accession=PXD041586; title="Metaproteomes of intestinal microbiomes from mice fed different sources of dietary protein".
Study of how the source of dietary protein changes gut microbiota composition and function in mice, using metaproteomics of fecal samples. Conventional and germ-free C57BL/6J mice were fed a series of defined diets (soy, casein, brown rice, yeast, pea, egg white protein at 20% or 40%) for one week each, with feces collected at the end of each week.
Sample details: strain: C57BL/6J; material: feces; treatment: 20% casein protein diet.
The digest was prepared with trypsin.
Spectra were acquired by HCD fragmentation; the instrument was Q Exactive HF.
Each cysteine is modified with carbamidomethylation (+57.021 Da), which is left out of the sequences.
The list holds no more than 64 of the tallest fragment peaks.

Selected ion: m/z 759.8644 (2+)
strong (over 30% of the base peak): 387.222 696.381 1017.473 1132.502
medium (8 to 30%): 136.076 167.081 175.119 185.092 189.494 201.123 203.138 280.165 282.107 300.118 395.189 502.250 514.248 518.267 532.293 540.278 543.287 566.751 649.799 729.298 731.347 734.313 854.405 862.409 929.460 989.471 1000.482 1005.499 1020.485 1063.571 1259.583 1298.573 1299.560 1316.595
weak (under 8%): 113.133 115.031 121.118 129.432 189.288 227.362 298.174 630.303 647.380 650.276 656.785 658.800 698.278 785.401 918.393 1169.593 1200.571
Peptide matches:
1. YDANRNPSVDPSLA, 0.85
PTMs: none
Chemical formula: C64H99N19O24
Calculated mass: 1517.7110 Da
Cleavages seen: 6 of 13
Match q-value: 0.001
Observed mass: 1517.714 Da
Peptide ends: one end was not made by the enzyme
Order not shown by the fragments: Y1-A3, N4-N6, P7-S8, P11-S12, L13-A14
Ion assignments: 203.138 y_2 +LA | 387.222 y_4 +PS | 502.250 y_5 +D | 785.401 y_8 +PSV | 1169.593 y_11 +NRN | 734.313 b_6 | 918.393 b_8 +PS | 1017.473 b_9 +V | 1132.502 b_10 +D | 566.751 b_10^2+ | 1316.595 b_12 +PS | 658.800 b_12^2+ | 1298.573 b_12-18 | 1299.560 b_12-17 | 649.799 b_12-18^2+ | 650.276 b_12-17^2+ | 989.471 a_9 | 167.081 internal PS-18 | 185.092 internal PS | 201.123 internal SL | 280.165 internal PSL-18 | 282.107 internal DPS-18 | 298.174 internal PSL | 300.118 internal DPS | 136.076 immonium Y